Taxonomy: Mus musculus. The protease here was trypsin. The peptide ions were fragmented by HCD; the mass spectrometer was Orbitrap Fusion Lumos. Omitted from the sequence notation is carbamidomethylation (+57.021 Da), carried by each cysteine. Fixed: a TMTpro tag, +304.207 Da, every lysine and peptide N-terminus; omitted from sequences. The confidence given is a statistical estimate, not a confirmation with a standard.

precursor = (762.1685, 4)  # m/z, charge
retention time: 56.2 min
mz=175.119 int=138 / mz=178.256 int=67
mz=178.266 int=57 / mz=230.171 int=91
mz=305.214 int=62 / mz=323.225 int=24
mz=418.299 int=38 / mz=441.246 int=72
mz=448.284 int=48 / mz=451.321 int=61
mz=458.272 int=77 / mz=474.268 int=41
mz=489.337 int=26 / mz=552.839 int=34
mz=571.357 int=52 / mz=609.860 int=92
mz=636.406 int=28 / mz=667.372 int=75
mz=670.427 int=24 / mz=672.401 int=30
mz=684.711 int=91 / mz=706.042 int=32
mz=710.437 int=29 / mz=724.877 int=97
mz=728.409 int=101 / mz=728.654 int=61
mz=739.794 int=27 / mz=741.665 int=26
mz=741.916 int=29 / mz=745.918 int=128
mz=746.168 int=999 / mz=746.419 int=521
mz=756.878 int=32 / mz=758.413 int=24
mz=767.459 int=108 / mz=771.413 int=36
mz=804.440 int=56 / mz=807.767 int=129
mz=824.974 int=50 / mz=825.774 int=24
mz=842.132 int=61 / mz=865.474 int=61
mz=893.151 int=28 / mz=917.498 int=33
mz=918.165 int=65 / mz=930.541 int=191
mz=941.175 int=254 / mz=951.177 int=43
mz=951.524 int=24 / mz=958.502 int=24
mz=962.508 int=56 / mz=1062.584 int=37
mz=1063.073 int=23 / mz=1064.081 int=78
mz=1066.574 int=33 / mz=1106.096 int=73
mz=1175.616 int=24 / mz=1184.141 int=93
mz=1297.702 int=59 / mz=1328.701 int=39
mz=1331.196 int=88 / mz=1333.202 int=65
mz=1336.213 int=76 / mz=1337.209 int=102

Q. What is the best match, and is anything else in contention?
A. {"M(ox)NLGVGAYRDDNGKPYVLPSVR": "99%"}

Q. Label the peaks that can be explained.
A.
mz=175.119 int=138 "y1" / mz=178.256 int=67 "n/a"
mz=178.266 int=57 "n/a" / mz=230.171 int=91 "n/a"
mz=305.214 int=62 "tag ion" / mz=323.225 int=24 "n/a"
mz=418.299 int=38 "n/a" / mz=441.246 int=72 "y4-NH3"
mz=448.284 int=48 "n/a" / mz=451.321 int=61 "n/a"
mz=458.272 int=77 "y4" / mz=474.268 int=41 "n/a"
mz=489.337 int=26 "n/a" / mz=552.839 int=34 "n/a"
mz=571.357 int=52 "y5" / mz=609.860 int=92 "n/a"
mz=636.406 int=28 "n/a" / mz=667.372 int=75 "n/a"
mz=670.427 int=24 "y6" / mz=672.401 int=30 "b4-CH4SO"
mz=684.711 int=91 "n/a" / mz=706.042 int=32 "b14 3+"
mz=710.437 int=29 "y10 2+" / mz=724.877 int=97 "n/a"
mz=728.409 int=101 "n/a" / mz=728.654 int=61 "n/a"
mz=739.794 int=27 "n/a" / mz=741.665 int=26 "n/a"
mz=741.916 int=29 "n/a" / mz=745.918 int=128 "n/a"
mz=746.168 int=999 "prec-CH4SO 4+" / mz=746.419 int=521 "prec-CH4SO 4+ iso1"
mz=756.878 int=32 "b11 2+" / mz=758.413 int=24 "n/a"
mz=767.459 int=108 "y11 2+" / mz=771.413 int=36 "n/a"
mz=804.440 int=56 "n/a" / mz=807.767 int=129 "n/a"
mz=824.974 int=50 "y12 2+" / mz=825.774 int=24 "b17 3+"
mz=842.132 int=61 "n/a" / mz=865.474 int=61 "y21 3+"
mz=893.151 int=28 "n/a" / mz=917.498 int=33 "n/a"
mz=918.165 int=65 "n/a" / mz=930.541 int=191 "y8"
mz=941.175 int=254 "n/a" / mz=951.177 int=43 "n/a"
mz=951.524 int=24 "y14-H2O 2+" / mz=958.502 int=24 "n/a"
mz=962.508 int=56 "n/a" / mz=1062.584 int=37 "b8-CH4SO"
mz=1063.073 int=23 "n/a" / mz=1064.081 int=78 "n/a"
mz=1066.574 int=33 "n/a" / mz=1106.096 int=73 "y17 2+"
mz=1175.616 int=24 "y19-NH3 2+" / mz=1184.141 int=93 "y19 2+"
mz=1297.702 int=59 "y21 2+" / mz=1328.701 int=39 "n/a"
mz=1331.196 int=88 "n/a" / mz=1333.202 int=65 "n/a"
mz=1336.213 int=76 "n/a" / mz=1337.209 int=102 "n/a"

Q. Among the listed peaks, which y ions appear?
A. y1, y4, y5, y6, y8, y10, y11, y12, y17, y19 and y21.

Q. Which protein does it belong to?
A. Aspartate aminotransferase, mitochondrial (Got2, P05202), residues 60 to 81.

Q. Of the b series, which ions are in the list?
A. b11, b14 and b17.

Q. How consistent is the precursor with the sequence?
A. m/z calculated: 762.1663. Resulting error: +2.8 ppm.